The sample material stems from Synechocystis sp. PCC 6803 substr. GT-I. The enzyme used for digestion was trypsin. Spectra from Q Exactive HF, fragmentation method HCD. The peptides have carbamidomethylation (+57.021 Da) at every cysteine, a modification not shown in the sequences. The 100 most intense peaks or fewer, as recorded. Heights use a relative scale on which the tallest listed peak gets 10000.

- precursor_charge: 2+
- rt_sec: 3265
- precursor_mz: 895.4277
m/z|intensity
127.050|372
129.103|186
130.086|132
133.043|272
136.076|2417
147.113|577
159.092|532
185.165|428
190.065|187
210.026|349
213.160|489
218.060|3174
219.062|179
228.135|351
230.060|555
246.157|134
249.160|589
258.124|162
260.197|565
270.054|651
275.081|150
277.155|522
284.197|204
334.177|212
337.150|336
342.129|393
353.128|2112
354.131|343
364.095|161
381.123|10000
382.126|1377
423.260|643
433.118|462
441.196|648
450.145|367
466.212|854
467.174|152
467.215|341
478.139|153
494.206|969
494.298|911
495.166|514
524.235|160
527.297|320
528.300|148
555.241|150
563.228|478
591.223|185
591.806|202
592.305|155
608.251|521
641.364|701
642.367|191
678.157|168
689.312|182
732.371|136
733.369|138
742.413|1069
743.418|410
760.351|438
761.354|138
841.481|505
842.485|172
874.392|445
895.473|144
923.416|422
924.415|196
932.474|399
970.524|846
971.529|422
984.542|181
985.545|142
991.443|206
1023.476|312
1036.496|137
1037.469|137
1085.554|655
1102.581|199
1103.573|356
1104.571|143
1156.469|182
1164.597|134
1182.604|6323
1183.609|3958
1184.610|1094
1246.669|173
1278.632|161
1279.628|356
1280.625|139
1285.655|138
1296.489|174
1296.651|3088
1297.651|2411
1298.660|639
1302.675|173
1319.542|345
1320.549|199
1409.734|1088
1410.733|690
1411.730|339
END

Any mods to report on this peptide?
No.

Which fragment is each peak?
y1 +K (147.113), y2 +L (260.197), y3 +Y (423.260), y4 +A (494.298), y5 +F (641.364), y6 +T (742.413), y7 +V (841.481), y8 +E (970.524), y9 +D (1085.554), y10 +P (1182.604), y10^2+ (591.806), y11 +N (1296.651), y12 +I (1409.734), b2 +CG (218.060), b3 +Y (381.123), b4 +I (494.206), b5 +N (608.251), y1-H2O (129.103), y1-NH3 (130.086), y10-H2O (1164.597), y11-H2O (1278.632), y11-NH3 (1279.628), b5-NH3 (591.223), a1 (133.043), a2 (190.065), a3 (353.128), a4 (466.212), internal IN (228.135), internal YI-CO (249.160), internal YI (277.155), internal GYI (334.177), internal PDE (342.129), internal PDEV (441.196), internal PDEVTF (689.312), Y immonium (136.076), b2 isotope (219.062), a3 isotope (354.131), b3 isotope (382.126), a4 isotope (467.215), y10^2+ isotope (592.305), y5 isotope (642.367), y6 isotope (743.418), y7 isotope (842.485), y8 isotope (971.529), y10 isotope (1183.609), y10 2nd isotope (1184.610), y11-NH3 isotope (1280.625), y11 isotope (1297.651), y11 2nd isotope (1298.660), y12 isotope (1410.733), y12 2nd isotope (1411.730)

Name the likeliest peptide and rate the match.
{"CGYINPDEVTFAYLK": "confident, 99%"}

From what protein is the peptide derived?
3-isopropylmalate dehydratase large subunit (leuC, P54384), residues 231 to 245.

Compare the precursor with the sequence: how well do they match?
By calculation the m/z is 895.4269, which means an error of +0.9 ppm.

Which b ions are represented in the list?
b2, b3, b4 and b5.

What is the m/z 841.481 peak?
You are looking at y7 at m/z 841.481, which corresponds to the last 7 residues (VTFAYLK), charge 1+.